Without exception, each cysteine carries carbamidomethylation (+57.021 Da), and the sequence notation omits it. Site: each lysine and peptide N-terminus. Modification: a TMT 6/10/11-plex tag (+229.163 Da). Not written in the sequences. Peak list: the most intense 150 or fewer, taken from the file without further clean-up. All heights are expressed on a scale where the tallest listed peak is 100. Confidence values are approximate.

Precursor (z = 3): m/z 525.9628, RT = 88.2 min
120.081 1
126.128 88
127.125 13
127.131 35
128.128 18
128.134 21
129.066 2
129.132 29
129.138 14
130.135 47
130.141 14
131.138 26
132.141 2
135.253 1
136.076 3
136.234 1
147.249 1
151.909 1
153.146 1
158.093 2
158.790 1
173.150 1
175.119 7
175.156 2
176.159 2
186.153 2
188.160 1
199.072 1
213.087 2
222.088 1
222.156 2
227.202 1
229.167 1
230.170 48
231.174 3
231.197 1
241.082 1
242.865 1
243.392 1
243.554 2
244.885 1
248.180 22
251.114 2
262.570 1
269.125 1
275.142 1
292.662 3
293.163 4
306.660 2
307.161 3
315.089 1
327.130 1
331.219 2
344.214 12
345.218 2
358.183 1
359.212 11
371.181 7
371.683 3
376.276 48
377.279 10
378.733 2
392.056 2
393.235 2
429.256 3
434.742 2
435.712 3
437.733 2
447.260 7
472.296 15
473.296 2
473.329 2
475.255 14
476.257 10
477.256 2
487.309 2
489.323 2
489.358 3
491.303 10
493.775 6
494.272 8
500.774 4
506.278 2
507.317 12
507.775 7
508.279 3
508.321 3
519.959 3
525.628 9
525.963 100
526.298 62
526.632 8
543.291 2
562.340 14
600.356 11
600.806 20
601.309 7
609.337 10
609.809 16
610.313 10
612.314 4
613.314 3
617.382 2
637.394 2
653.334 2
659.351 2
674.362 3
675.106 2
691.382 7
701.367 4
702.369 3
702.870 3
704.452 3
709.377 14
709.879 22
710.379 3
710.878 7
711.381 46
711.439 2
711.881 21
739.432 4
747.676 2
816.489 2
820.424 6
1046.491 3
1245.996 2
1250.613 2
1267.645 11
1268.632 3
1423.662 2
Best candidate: ELQREEADK, probability 99%
Modifications: only the fixed ones; Calculated mass: 1574.8670 Da; Matched intensity: 64%; Cleavages seen: 8 of 8; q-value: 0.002; Residues the ladder does not order: none
Fragment matches: 126.128 [tag reporter]; 127.125 [tag reporter]; 127.131 [tag reporter]; 128.128 [tag reporter]; 128.134 [tag reporter]; 129.132 [tag reporter]; 129.138 [tag reporter]; 130.135 [tag reporter]; 130.141 [tag reporter]; 131.138 [tag reporter]; 132.141 [tag reporter isotope]; 230.170 [tag ion]; 231.174 [tag ion isotope]; 331.219 [a1]; 359.212 [b1]; 376.276 [y1]; 377.279 [y1 isotope]; 378.733 [b4^2+]; 434.742 [b5-NH3^2+]; 472.296 [b2]; 473.296 [b2 isotope]; 491.303 [y2]; 507.775 [b6^2+]; 508.279 [b6^2+ isotope]; 519.959 [precursor-H2O^3+]; 525.963 [precursor^3+]; 526.298 [precursor^3+ isotope]; 526.632 [precursor^3+ 2nd isotope]; 543.291 [b7^2+]; 562.340 [y3]; 600.356 [b3]; 600.806 [b8^2+]; 601.309 [b8^2+ isotope]; 609.337 [y8^2+]; 674.362 [y4-NH3]; 691.382 [y4]; 739.432 [b4-NH3]; 820.424 [y5]

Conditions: Organism: Homo sapiens. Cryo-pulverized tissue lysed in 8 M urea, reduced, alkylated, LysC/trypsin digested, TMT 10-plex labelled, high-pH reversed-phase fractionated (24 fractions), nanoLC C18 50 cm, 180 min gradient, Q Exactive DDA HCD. The sample: material: lung tissue; clinical group: never-smoker lung adenocarcinoma without EGFR or ALK alteration; extract: tryptic peptides, high-pH reversed-phase fraction, global proteome; fraction: 15. The proteins had been digested by trypsin. Acquired on Q Exactive with HCD.